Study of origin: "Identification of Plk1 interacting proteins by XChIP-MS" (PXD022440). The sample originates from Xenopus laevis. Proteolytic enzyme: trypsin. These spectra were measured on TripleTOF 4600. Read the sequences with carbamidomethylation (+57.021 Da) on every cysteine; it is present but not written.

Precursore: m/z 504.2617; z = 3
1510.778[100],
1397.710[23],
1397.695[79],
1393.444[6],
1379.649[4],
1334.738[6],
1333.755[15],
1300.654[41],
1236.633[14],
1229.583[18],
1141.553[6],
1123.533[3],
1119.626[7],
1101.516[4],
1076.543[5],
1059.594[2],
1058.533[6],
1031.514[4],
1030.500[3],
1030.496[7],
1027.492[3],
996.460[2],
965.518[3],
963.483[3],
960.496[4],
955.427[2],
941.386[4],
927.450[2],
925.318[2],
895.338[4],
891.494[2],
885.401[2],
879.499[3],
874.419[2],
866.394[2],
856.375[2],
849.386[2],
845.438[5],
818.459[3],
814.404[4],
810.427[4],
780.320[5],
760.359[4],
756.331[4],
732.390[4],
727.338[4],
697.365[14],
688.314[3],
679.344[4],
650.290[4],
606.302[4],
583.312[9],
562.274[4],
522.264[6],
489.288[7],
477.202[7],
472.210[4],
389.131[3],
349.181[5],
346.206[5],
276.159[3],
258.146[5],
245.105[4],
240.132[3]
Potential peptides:
#1 LPAAQSM[Oxidation]VHDVAQK (very likely, 90%)
Theoretical neutral mass: 1509.7610 Da
Mass error: +1.5 ppm
Intensity explained: 40%
Bonds covered: 6 of 13
Fragment ions:
1510.778[100] = unknown,
1397.710[23] = unknown,
1397.695[79] = y13,
1393.444[6] = unknown,
1379.649[4] = y13-H2O,
1334.738[6] = unknown,
1333.755[15] = unknown,
1300.654[41] = y12,
1236.633[14] = y12-CH4SO,
1229.583[18] = y11,
1141.553[6] = y10-NH3,
1123.533[3] = unknown,
1119.626[7] = unknown,
1101.516[4] = unknown,
1076.543[5] = unknown,
1059.594[2] = unknown,
1058.533[6] = unknown,
1031.514[4] = unknown,
1030.500[3] = y9,
1030.496[7] = unknown,
1027.492[3] = unknown,
996.460[2] = unknown,
965.518[3] = unknown,
963.483[3] = unknown,
960.496[4] = unknown,
955.427[2] = unknown,
941.386[4] = unknown,
927.450[2] = unknown,
925.318[2] = unknown,
895.338[4] = unknown,
891.494[2] = unknown,
885.401[2] = unknown,
879.499[3] = unknown,
874.419[2] = unknown,
866.394[2] = unknown,
856.375[2] = unknown,
849.386[2] = unknown,
845.438[5] = unknown,
818.459[3] = unknown,
814.404[4] = b8,
810.427[4] = unknown,
780.320[5] = unknown,
760.359[4] = unknown,
756.331[4] = unknown,
732.390[4] = unknown,
727.338[4] = unknown,
697.365[14] = y6,
688.314[3] = unknown,
679.344[4] = y6-H2O,
650.290[4] = unknown,
606.302[4] = y11-H2O++,
583.312[9] = unknown,
562.274[4] = unknown,
522.264[6] = unknown,
489.288[7] = unknown,
477.202[7] = unknown,
472.210[4] = unknown,
389.131[3] = unknown,
349.181[5] = y6++,
346.206[5] = y3,
276.159[3] = unknown,
258.146[5] = y2-NH3,
245.105[4] = unknown,
240.132[3] = int. PAA